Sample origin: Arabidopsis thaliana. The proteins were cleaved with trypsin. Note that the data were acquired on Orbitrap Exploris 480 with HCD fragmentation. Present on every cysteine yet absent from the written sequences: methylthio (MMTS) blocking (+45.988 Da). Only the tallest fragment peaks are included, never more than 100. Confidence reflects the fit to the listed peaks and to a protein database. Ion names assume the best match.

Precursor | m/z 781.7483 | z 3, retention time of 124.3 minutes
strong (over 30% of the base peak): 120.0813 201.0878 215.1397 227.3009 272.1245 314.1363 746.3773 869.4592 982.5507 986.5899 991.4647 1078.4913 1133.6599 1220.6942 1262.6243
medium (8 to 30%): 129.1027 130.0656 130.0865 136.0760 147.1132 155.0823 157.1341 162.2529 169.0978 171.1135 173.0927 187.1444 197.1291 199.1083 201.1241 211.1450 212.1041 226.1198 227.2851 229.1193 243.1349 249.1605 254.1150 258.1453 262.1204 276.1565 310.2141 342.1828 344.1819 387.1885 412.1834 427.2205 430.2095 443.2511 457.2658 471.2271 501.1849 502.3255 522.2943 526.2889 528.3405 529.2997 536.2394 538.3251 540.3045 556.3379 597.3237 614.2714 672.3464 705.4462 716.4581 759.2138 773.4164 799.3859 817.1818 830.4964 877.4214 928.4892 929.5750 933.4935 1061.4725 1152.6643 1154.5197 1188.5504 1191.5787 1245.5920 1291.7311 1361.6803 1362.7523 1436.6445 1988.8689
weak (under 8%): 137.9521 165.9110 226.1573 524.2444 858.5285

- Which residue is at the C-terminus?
  That is lysine (K).

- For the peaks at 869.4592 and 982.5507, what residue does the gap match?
  Subtraction gives 113.0915, which matches the residue mass of leucine or isoleucine (L/I) (113.0841).

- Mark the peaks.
  746.38,y6
1078.49,y9
982.55,b9
215.14,b2
1262.62,y11
869.46,b8
314.14,internal PTD
991.46,y8
187.14,a2
147.11,y1
877.42,y7
427.22,internal EVPT
536.24,y4
556.34,b5
1191.58,y10
526.29,internal PTDLV
276.16,y2
129.10,y1-H2O
443.25,internal TLEV
310.21,b3-H2O
597.32,internal PTDLVA
457.27,b4
471.23,internal PIME
344.18,internal TLE
430.21,y7-H2O++
1152.66,b11
258.15,y2-H2O
197.13,b2-H2O
528.34,a5
130.09,y1-NH3
1061.47,y9-NH3
1361.68,y12
130.07,y2-NH3++
342.18,internal MPI
387.19,y3-H2O
538.33,b5-H2O
1245.59,y11-NH3
672.35,y12-H2O++

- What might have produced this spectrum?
  ITLEVPTDLVALSNMPIMEEK
Estimated confidence: 0.90
Also possible: none